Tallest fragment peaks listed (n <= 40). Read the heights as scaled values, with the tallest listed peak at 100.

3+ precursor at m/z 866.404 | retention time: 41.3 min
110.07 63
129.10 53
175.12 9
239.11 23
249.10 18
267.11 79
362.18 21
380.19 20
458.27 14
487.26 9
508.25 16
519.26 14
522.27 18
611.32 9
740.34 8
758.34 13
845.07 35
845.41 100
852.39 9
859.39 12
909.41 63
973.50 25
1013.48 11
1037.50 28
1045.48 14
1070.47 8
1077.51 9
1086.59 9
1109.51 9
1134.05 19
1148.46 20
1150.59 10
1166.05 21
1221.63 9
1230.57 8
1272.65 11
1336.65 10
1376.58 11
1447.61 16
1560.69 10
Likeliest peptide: HQ(deam)IQSYTC(cam)EIDALKGTNDSLM(ox)R - secure, 99%
Monoisotopic mass: 2596.1898 Da; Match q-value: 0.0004; Protein match: Desmin (DES, P17661); Position in protein: 326-347
Fragment matches: y1 +R at 175.12; y4 +SLM(ox) at 522.27; y7 +TND at 852.39; y8 +G at 909.41; y9 +K at 1037.50; y9++ at 519.26; y10 +L at 1150.59; y11 +A at 1221.63; y11++ at 611.32; y12 +D at 1336.65; y18++ at 1045.48; y19++ +Q at 1109.51; y20++ +I at 1166.05; y21++ +Q(deam) at 1230.57; b2 +HQ(deam) at 267.11; b3 +I at 380.19; b4 +Q at 508.25; b6 +SY at 758.34; b7 +T at 859.39; b9 +C(cam)E at 1148.46; b11 +ID at 1376.58; b12 +A at 1447.61; b13 +L at 1560.69; y4-CH4SO at 458.27; y8-CH4SO at 845.41; y9-CH4SO at 973.50; y9-CH4SO++ at 487.26; y10-CH4SO at 1086.59; y12-CH4SO at 1272.65; y18-CH4SO++ at 1013.48; y19-CH4SO++ at 1077.51; y20-CH4SO++ at 1134.05; b2-H2O at 249.10; b3-H2O at 362.18; b6-H2O at 740.34; a2 at 239.11; prec-CH4SO+++ at 845.07; imm H at 110.07

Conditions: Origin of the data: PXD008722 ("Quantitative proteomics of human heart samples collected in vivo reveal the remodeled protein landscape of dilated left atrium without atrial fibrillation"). Species of origin: Homo sapiens. The sample: material: right atrium biopsy; clinical group: mitral valve regurgitation; fraction: 1. Proteins were subjected to digestion with trypsin. Instrument used: Q Exactive. Fragmentation used: HCD.